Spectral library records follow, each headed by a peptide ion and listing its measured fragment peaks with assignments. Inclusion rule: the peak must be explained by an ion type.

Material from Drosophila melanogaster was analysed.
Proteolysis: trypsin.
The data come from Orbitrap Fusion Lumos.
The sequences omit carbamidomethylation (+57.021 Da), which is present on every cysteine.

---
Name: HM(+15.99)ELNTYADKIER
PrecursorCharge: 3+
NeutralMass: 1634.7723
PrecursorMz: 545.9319
data:
- mz: 136.075
  ab: 10.4
  annotation: "immonium Y"
- mz: 175.118
  ab: 2.4
  annotation: "y1"
- mz: 221.103
  ab: 1.5
  annotation: "b2-CH4SO"
- mz: 273.173
  ab: 3.3
  annotation: "y4 2+"
- mz: 285.101
  ab: 1.9
  annotation: "b2"
- mz: 304.164
  ab: 1.3
  annotation: "y2"
- mz: 362.656
  ab: 1.6
  annotation: "b6-H2O 2+"
- mz: 366.206
  ab: 3.1
  annotation: "y6 2+"
- mz: 371.665
  ab: 2.4
  annotation: "b6 2+"
- mz: 414.141
  ab: 1.4
  annotation: "b3"
- mz: 417.246
  ab: 5.0
  annotation: "y3"
- mz: 447.739
  ab: 3.2
  annotation: "y7 2+"
- mz: 498.261
  ab: 1.1
  annotation: "y8 2+"
- mz: 540.261
  ab: 2.3
  annotation: "p-NH3 3+"
- mz: 577.270
  ab: 1.5
  annotation: "b5-CH4SO"
- mz: 611.836
  ab: 1.1
  annotation: "y10 2+"
- mz: 641.271
  ab: 4.8
  annotation: "b5"
- mz: 660.364
  ab: 13.3
  annotation: "y5"
- mz: 678.324
  ab: 2.9
  annotation: "b6-CH4SO"
- mz: 724.315
  ab: 5.2
  annotation: "b6-H2O"
- mz: 731.406
  ab: 21.9
  annotation: "y6"
- mz: 742.323
  ab: 10.4
  annotation: "b6"
- mz: 894.468
  ab: 5.2
  annotation: "y7"
- mz: 995.530
  ab: 2.2
  annotation: "y8"
- mz: 1091.454
  ab: 2.0
  annotation: "b9"
- mz: 1109.560
  ab: 1.9
  annotation: "y9"
- mz: 1351.689
  ab: 8.9
  annotation: "y11"
- mz: 1498.723
  ab: 7.4
  annotation: "y12"
- mz: 1635.788
  ab: 100.0
  annotation: "p"
Confidence: 0.99

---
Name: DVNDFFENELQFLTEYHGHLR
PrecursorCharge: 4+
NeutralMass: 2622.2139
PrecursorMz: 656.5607
data:
- mz: 175.116
  ab: 5.2
  annotation: "y1"
- mz: 187.107
  ab: 32.0
  annotation: "a2"
- mz: 215.102
  ab: 10.9
  annotation: "b2"
- mz: 230.076
  ab: 5.8
  annotation: "internal ND"
- mz: 377.147
  ab: 7.9
  annotation: "internal NDF"
- mz: 444.173
  ab: 9.7
  annotation: "b4"
- mz: 482.282
  ab: 16.0
  annotation: "y4"
- mz: 591.238
  ab: 7.4
  annotation: "b5"
- mz: 619.336
  ab: 13.4
  annotation: "y5"
- mz: 782.398
  ab: 14.5
  annotation: "y6"
- mz: 878.944
  ab: 9.3
  annotation: "y14 2+"
- mz: 911.430
  ab: 9.4
  annotation: "y7"
- mz: 1012.497
  ab: 66.1
  annotation: "y8"
- mz: 1110.439
  ab: 15.6
  annotation: "b9"
- mz: 1125.575
  ab: 36.9
  annotation: "y9"
- mz: 1272.648
  ab: 100.0
  annotation: "y10"
- mz: 1382.682
  ab: 52.4
  annotation: "y11-H2O"
- mz: 1400.704
  ab: 42.0
  annotation: "y11"
- mz: 1513.793
  ab: 49.9
  annotation: "y12"
Confidence: 0.99

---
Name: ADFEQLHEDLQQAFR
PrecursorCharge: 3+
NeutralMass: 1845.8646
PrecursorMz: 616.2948
data:
- mz: 159.076
  ab: 7.7
  annotation: "a2"
- mz: 175.117
  ab: 3.9
  annotation: "y1"
- mz: 187.070
  ab: 7.3
  annotation: "b2"
- mz: 249.121
  ab: 2.6
  annotation: "internal FE-CO"
- mz: 251.151
  ab: 1.8
  annotation: "internal LH"
- mz: 258.107
  ab: 2.3
  annotation: "internal EQ"
- mz: 267.110
  ab: 1.9
  annotation: "internal HE"
- mz: 277.118
  ab: 4.2
  annotation: "internal FE"
- mz: 322.189
  ab: 3.6
  annotation: "y2"
- mz: 334.141
  ab: 2.4
  annotation: "b3"
- mz: 393.226
  ab: 8.2
  annotation: "y3"
- mz: 405.178
  ab: 5.4
  annotation: "internal FEQ"
- mz: 521.281
  ab: 19.5
  annotation: "y4"
- mz: 563.760
  ab: 2.9
  annotation: "y9-NH3 2+"
- mz: 632.327
  ab: 3.6
  annotation: "y5-NH3"
- mz: 649.344
  ab: 9.7
  annotation: "y5"
- mz: 683.841
  ab: 6.1
  annotation: "y11-H2O 2+"
- mz: 692.850
  ab: 8.1
  annotation: "y11 2+"
- mz: 748.862
  ab: 1.2
  annotation: "y12-NH3 2+"
- mz: 762.420
  ab: 9.0
  annotation: "y6"
- mz: 877.459
  ab: 12.7
  annotation: "y7"
- mz: 1006.493
  ab: 28.3
  annotation: "y8"
- mz: 1143.551
  ab: 59.1
  annotation: "y9"
- mz: 1256.647
  ab: 12.7
  annotation: "y10"
- mz: 1367.677
  ab: 24.0
  annotation: "y11-NH3"
- mz: 1495.719
  ab: 21.4
  annotation: "y12-H2O"
- mz: 1513.736
  ab: 46.0
  annotation: "y12"
- mz: 1643.798
  ab: 10.4
  annotation: "y13-NH3"
- mz: 1660.802
  ab: 100.0
  annotation: "y13"
- mz: 1758.809
  ab: 12.2
  annotation: "y14-NH3"
- mz: 1775.827
  ab: 40.2
  annotation: "y14"
Confidence: 0.99

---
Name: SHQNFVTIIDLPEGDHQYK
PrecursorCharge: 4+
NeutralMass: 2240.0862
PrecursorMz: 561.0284
data:
- mz: 120.080
  ab: 6.6
  annotation: "immonium F"
- mz: 136.075
  ab: 4.2
  annotation: "immonium Y"
- mz: 342.203
  ab: 7.1
  annotation: "internal IID"
- mz: 353.157
  ab: 1.9
  annotation: "b3"
- mz: 467.200
  ab: 12.3
  annotation: "b4"
- mz: 543.756
  ab: 5.8
  annotation: "y9 2+"
- mz: 575.289
  ab: 2.7
  annotation: "y4"
- mz: 586.276
  ab: 3.4
  annotation: "a5"
- mz: 614.273
  ab: 18.7
  annotation: "b5"
- mz: 657.830
  ab: 4.4
  annotation: "y11 2+"
- mz: 747.353
  ab: 3.1
  annotation: "y6"
- mz: 796.364
  ab: 4.5
  annotation: "b7-H2O"
- mz: 876.381
  ab: 3.1
  annotation: "y7"
- mz: 973.438
  ab: 100.0
  annotation: "y8"
- mz: 1201.557
  ab: 3.6
  annotation: "y10"
- mz: 1314.620
  ab: 6.3
  annotation: "y11"
Confidence: 0.99

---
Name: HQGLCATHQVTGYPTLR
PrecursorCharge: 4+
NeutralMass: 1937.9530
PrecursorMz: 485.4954
data:
- mz: 175.119
  ab: 8.1
  annotation: "y1"
- mz: 249.098
  ab: 2.6
  annotation: "b2-NH3"
- mz: 266.125
  ab: 12.3
  annotation: "b2"
- mz: 288.202
  ab: 6.4
  annotation: "y2"
- mz: 389.251
  ab: 30.2
  annotation: "y3"
- mz: 453.206
  ab: 9.7
  annotation: "b8 2+"
- mz: 468.290
  ab: 23.4
  annotation: "y4-H2O"
- mz: 617.300
  ab: 3.8
  annotation: "b11 2+"
- mz: 637.296
  ab: 2.1
  annotation: "b12-NH3 2+"
- mz: 768.337
  ab: 5.7
  annotation: "b7"
- mz: 905.394
  ab: 6.0
  annotation: "b8"
- mz: 1033.464
  ab: 100.0
  annotation: "b9"
- mz: 1132.528
  ab: 20.9
  annotation: "b10"
- mz: 1215.565
  ab: 17.0
  annotation: "b11-H2O"
- mz: 1272.591
  ab: 42.9
  annotation: "b12-H2O"
- mz: 1290.603
  ab: 75.7
  annotation: "b12"
Confidence: 0.99